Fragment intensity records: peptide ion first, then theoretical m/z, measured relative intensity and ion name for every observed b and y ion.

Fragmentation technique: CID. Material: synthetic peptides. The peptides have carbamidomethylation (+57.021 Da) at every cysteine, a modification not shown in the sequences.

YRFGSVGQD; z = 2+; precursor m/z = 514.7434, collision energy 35
• 262.103; 7 "y_2"
• 319.125; 20 "y_3"
• 320.172; 49 "b_2"
• 384.195; 9 "b_7²⁺"
• 418.193; 14 "y_4"
• 448.225; 100 "b_8²⁺"
• 467.240; 6 "b_3"
• 505.225; 47 "y_5"
• 524.262; 8 "b_4"
• 562.247; 4 "y_6"
• 611.294; 20 "b_5"
• 709.315; 49 "y_7"
• 710.362; 88 "b_6"
• 767.383; 19 "b_7"
• 895.442; 8 "b_8"

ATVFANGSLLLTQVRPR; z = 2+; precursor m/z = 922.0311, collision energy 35
• 272.172; 14 "y_2"
• 419.229; 10 "b_4"
• 428.273; 10 "y_3"
• 491.811; 5 "y_8²⁺"
• 527.341; 14 "y_4"
• 548.353; 14 "y_9²⁺"
• 591.870; 14 "y_10²⁺"
• 604.309; 10 "b_6"
• 620.380; 33 "y_11²⁺"
• 655.400; 19 "y_5"
• 661.330; 14 "b_7"
• 677.402; 29 "y_12²⁺"
• 712.920; 76 "y_13²⁺"
• 748.362; 10 "b_8"
• 756.448; 52 "y_6"
• 786.449; 62 "b_15²⁺"
• 834.975; 14 "b_16²⁺"
• 835.989; 62 "y_15²⁺"
• 861.446; 19 "b_9"
• 869.532; 57 "y_7"
• 886.513; 29 "y_16²⁺"
• 974.531; 5 "b_10"
• 982.616; 43 "y_8"
• 1087.615; 10 "b_11"
• 1095.700; 48 "y_9"
• 1182.732; 14 "y_10"
• 1188.662; 10 "b_12"
• 1239.753; 43 "y_11"
• 1353.796; 29 "y_12"
• 1415.789; 10 "b_14"
• 1424.833; 24 "y_13"
• 1571.902; 100 "y_14"
• 1668.943; 24 "b_16"

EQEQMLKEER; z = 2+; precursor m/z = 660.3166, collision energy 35
• 258.108; 17 "b_2"
• 304.162; 100 "y_2"
• 387.151; 8 "b_3"
• 403.215; 1 "y_6²⁺"
• 433.204; 64 "y_3"
• 467.245; 20 "y_7²⁺"
• 508.740; 2 "b_8²⁺"
• 515.210; 3 "b_4"
• 531.766; 45 "y_8²⁺"
• 561.299; 76 "y_4"
• 573.261; 6 "b_9²⁺"
• 595.795; 53 "y_9²⁺"
• 646.250; 11 "b_5"
• 674.383; 62 "y_5"
• 759.334; 17 "b_6"
• 805.424; 64 "y_6"
• 887.429; 3 "b_7"
• 933.482; 48 "y_7"
• 1016.472; 53 "b_8"
• 1062.525; 48 "y_8"
• 1145.514; 16 "b_9"

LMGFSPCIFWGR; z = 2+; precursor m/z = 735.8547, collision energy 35
• 232.140; 5 "y_2"
• 245.132; 6 "b_2"
• 302.153; 8 "b_3"
• 418.220; 29 "y_3"
• 419.705; 21 "y_6²⁺"
• 449.222; 8 "b_4"
• 468.231; 15 "y_7²⁺"
• 511.747; 10 "y_8²⁺"
• 536.254; 14 "b_5"
• 565.288; 31 "y_4"
• 585.282; 1 "y_9²⁺"
• 613.792; 15 "y_10²⁺"
• 633.307; 3 "b_6"
• 678.372; 8 "y_5"
• 679.313; 20 "y_11²⁺"
• 793.337; 3 "b_7"
• 838.403; 5 "y_6"
• 906.421; 12 "b_8"
• 935.456; 100 "y_7"
• 1022.488; 63 "y_8"
• 1053.490; 8 "b_9"
• 1169.556; 7 "y_9"
• 1226.578; 38 "y_10"
• 1239.569; 7 "b_10"
• 1296.590; 4 "b_11"

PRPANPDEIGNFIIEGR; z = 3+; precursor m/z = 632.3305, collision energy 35
• 211.629; 6 "b_4²⁺"
• 232.140; 21 "y_2"
• 254.161; 7 "b_2"
• 294.179; 2 "y_5²⁺"
• 317.177; 1 "b_6²⁺"
• 361.183; 34 "y_3"
• 367.713; 4 "y_6²⁺"
• 374.690; 37 "b_7²⁺"
• 422.251; 4 "b_4"
• 424.735; 8 "y_7²⁺"
• 439.212; 79 "b_8²⁺"
• 453.246; 3 "y_8²⁺"
• 474.267; 98 "y_4"
• 495.754; 64 "b_9²⁺"
• 509.788; 21 "y_9²⁺"
• 524.265; 53 "b_10²⁺"
• 536.294; 46 "b_5"
• 574.309; 7 "y_10²⁺"
• 581.286; 54 "b_11²⁺"
• 587.351; 86 "y_5"
• 654.820; 99 "b_12²⁺"
• 680.349; 23 "y_12²⁺"
• 711.362; 76 "b_13²⁺"
• 734.420; 41 "y_6"
• 737.370; 2 "y_13²⁺"
• 748.374; 11 "b_7"
• 767.904; 40 "b_14²⁺"
• 821.415; 13 "y_15²⁺"
• 832.426; 27 "b_15²⁺"
• 848.462; 33 "y_7"
• 860.936; 7 "b_16²⁺"
• 877.416; 48 "b_8"
• 905.484; 100 "y_8"
• 990.500; 13 "b_9"
• 1018.568; 17 "y_9"
• 1047.522; 10 "b_10"
• 1147.611; 8 "y_10"
• 1161.565; 2 "b_11"

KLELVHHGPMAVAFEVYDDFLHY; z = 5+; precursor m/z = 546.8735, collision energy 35
• 182.081; 4 "y_1"
• 290.150; 1 "y_4²⁺"
• 319.140; 6 "y_2"
• 347.663; 3 "y_5²⁺"
• 381.543; 1 "b_10³⁺"
• 405.177; 9 "y_6²⁺"
• 429.253; 4 "b_7²⁺"
• 432.224; 10 "y_3"
• 438.245; 4 "b_12³⁺"
• 457.764; 2 "b_8²⁺"
• 461.924; 17 "b_13³⁺"
• 486.709; 27 "y_7²⁺"
• 506.290; 1 "b_9²⁺"
• 536.243; 7 "y_8²⁺"
• 553.961; 23 "b_15³⁺"
• 571.811; 4 "b_10²⁺"
• 579.293; 9 "y_4"
• 586.984; 100 "b_16³⁺"
• 607.329; 11 "b_11²⁺"
• 641.338; 4 "b_17³⁺"
• 656.863; 17 "b_12²⁺"
• 674.298; 3 "y_10²⁺"
• 679.680; 3 "b_18³⁺"
• 692.382; 40 "b_13²⁺"
• 694.320; 18 "y_5"
• 709.817; 4 "y_11²⁺"
• 718.023; 17 "b_19³⁺"
• 759.351; 1 "y_12²⁺"
• 765.916; 18 "b_14²⁺"
• 767.045; 6 "b_20³⁺"
• 809.346; 28 "y_6"
• 830.437; 72 "b_15²⁺"
• 879.972; 11 "b_16²⁺"
• 972.410; 14 "y_7"
• 1071.478; 2 "y_8"

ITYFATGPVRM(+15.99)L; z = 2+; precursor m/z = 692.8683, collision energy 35
• 215.139; 3 "b_2"
• 279.137; 10 "y_2"
• 344.694; 1 "y_6²⁺"
• 378.202; 6 "b_3"
• 395.218; 1 "y_7²⁺"
• 435.238; 43 "y_3"
• 504.271; 3 "y_9²⁺"
• 525.271; 12 "b_4"
• 534.307; 7 "y_4"
• 553.803; 10 "b_10²⁺"
• 585.802; 79 "y_10²⁺"
• 596.308; 23 "b_5"
• 627.321; 81 "b_11²⁺"
• 631.360; 79 "y_5"
• 636.326; 12 "y_11²⁺"
• 688.381; 2 "y_6"
• 697.356; 1 "b_6"
• 754.377; 21 "b_7"
• 789.429; 100 "y_7"
• 851.430; 1 "b_8"
• 860.466; 60 "y_8"
• 950.498; 25 "b_9"
• 1007.534; 33 "y_9"
• 1106.599; 29 "b_10"
• 1170.598; 15 "y_10"
• 1253.635; 2 "b_11"
• 1271.645; 1 "y_11"

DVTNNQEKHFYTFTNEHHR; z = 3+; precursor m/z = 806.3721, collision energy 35
• 289.643; 2 "y_4²⁺"
• 312.178; 26 "y_2"
• 316.150; 7 "b_3"
• 346.665; 2 "y_5²⁺"
• 397.189; 3 "y_6²⁺"
• 430.193; 3 "b_4"
• 449.237; 33 "y_3"
• 470.723; 5 "y_7²⁺"
• 521.247; 10 "y_8²⁺"
• 533.749; 14 "b_9²⁺"
• 544.236; 10 "b_5"
• 578.279; 21 "y_4"
• 602.778; 19 "y_9²⁺"
• 607.283; 43 "b_10²⁺"
• 672.295; 9 "b_6"
• 676.313; 36 "y_10²⁺"
• 688.815; 17 "b_11²⁺"
• 692.322; 40 "y_5"
• 739.339; 17 "b_12²⁺"
• 744.842; 29 "y_11²⁺"
• 793.370; 74 "y_6"
• 812.873; 5 "b_13²⁺"
• 863.397; 7 "b_14²⁺"
• 873.411; 19 "y_13²⁺"
• 920.418; 16 "b_15²⁺"
• 929.432; 14 "b_8"
• 937.440; 19 "y_14²⁺"
• 940.438; 55 "y_7"
• 984.940; 29 "b_16²⁺"
• 994.462; 48 "y_15²⁺"
• 1041.486; 76 "y_8"
• 1051.483; 41 "y_16²⁺"
• 1053.469; 57 "b_17²⁺"
• 1066.491; 3 "b_9"
• 1102.007; 100 "y_17²⁺"
• 1121.999; 64 "b_18²⁺"
• 1204.549; 48 "y_9"
• 1213.560; 9 "b_10"
• 1351.618; 12 "y_10"
• 1376.623; 7 "b_11"
• 1488.677; 3 "y_11"

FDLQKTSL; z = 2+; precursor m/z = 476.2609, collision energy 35
• 219.134; 15 "y_2"
• 263.103; 59 "b_2"
• 320.182; 4 "y_3"
• 345.213; 26 "y_6²⁺"
• 376.187; 19 "b_3"
• 402.727; 2 "y_7²⁺"
• 410.714; 10 "b_7²⁺"
• 448.277; 65 "y_4"
• 504.245; 15 "b_4"
• 576.335; 48 "y_5"
• 632.340; 7 "b_5"
• 689.419; 100 "y_6"
• 733.388; 17 "b_6"
• 804.446; 13 "y_7"
• 820.420; 26 "b_7"

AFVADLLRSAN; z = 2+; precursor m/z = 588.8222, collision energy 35
• 204.098; 4 "y_2"
• 219.113; 12 "b_2"
• 291.130; 12 "y_3"
• 318.181; 14 "b_3"
• 389.218; 10 "b_4"
• 430.235; 12 "y_8²⁺"
• 443.761; 8 "b_8²⁺"
• 447.231; 55 "y_4"
• 479.769; 16 "y_9²⁺"
• 487.277; 63 "b_9²⁺"
• 504.245; 12 "b_5"
• 522.795; 41 "b_10²⁺"
• 553.304; 18 "y_10²⁺"
• 560.315; 45 "y_5"
• 617.329; 24 "b_6"
• 673.399; 16 "y_6"
• 730.413; 47 "b_7"
• 788.426; 33 "y_7"
• 859.463; 37 "y_8"
• 886.515; 55 "b_8"
• 958.532; 16 "y_9"
• 973.547; 88 "b_9"
• 1044.584; 100 "b_10"

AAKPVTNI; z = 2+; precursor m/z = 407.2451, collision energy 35
• 132.102; 20 "y_1"
• 143.081; 16 "b_2"
• 246.145; 30 "y_2"
• 271.176; 19 "b_3"
• 336.208; 2 "y_6²⁺"
• 341.698; 32 "b_7²⁺"
• 347.193; 19 "y_3"
• 368.229; 3 "b_4"
• 371.727; 3 "y_7²⁺"
• 467.298; 25 "b_5"
• 543.314; 68 "y_5"
• 568.345; 41 "b_6"
• 671.409; 67 "y_6"
• 682.388; 100 "b_7"
• 742.446; 3 "y_7"